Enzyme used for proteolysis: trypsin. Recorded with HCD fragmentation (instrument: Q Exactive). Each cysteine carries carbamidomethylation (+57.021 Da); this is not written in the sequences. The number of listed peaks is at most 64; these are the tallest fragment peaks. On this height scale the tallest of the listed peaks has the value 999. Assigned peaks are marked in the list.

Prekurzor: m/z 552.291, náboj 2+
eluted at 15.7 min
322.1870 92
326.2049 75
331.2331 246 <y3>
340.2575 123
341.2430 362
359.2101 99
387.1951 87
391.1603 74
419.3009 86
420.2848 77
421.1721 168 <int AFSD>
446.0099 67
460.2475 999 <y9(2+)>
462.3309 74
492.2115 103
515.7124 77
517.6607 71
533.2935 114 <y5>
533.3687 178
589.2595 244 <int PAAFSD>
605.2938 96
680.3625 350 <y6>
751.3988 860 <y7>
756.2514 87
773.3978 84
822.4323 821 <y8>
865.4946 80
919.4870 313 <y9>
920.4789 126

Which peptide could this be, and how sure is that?
(ac)-AAPAAFSDIAK
Match probability: 99%

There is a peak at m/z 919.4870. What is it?
You are looking at y9 at m/z 919.4870, which corresponds to the last 9 residues (PAAFSDIAK), charge 1+.